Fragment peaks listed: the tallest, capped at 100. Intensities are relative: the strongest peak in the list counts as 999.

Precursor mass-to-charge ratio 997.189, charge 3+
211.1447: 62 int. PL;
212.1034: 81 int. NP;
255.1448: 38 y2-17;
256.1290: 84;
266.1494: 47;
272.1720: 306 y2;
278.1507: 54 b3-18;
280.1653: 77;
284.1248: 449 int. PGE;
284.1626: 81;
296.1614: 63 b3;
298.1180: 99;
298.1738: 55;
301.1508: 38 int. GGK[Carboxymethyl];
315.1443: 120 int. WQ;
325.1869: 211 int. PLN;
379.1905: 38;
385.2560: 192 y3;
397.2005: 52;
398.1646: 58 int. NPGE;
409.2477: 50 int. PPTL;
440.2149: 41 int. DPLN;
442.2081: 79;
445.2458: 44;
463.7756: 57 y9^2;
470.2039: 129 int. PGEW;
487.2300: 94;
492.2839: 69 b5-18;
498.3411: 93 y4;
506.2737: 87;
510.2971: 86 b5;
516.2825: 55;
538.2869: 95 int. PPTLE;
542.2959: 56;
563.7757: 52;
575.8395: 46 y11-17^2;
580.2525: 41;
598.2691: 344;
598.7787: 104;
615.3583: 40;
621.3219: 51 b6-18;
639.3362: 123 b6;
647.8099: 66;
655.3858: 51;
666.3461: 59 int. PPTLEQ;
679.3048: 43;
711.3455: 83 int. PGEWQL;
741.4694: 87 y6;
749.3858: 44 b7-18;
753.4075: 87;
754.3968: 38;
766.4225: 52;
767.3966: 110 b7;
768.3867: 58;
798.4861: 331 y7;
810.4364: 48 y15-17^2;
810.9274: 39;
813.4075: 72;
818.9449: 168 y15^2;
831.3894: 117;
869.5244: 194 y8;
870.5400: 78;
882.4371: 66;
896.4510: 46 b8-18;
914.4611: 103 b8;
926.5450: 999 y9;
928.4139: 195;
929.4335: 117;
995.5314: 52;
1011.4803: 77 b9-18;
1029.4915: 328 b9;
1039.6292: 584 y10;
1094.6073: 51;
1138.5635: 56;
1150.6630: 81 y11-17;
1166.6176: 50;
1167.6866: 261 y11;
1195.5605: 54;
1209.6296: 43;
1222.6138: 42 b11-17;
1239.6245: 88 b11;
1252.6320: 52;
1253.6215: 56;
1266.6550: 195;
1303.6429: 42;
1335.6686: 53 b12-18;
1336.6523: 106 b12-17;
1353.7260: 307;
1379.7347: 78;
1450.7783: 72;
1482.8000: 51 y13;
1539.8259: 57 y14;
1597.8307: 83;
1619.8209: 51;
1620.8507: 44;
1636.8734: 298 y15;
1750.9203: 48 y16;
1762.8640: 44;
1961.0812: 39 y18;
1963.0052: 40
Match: TPPTLEQFDPLNPGEWQLGAGGK[Carboxymethyl]ILPR 0.75
Measured neutral mass: 2988.545 Da

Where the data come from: Species listed for the study: Caenorhabditis elegans and Homo sapiens. Digestion of the proteins employed trypsin. Run on Q Exactive HF, fragmented with HCD.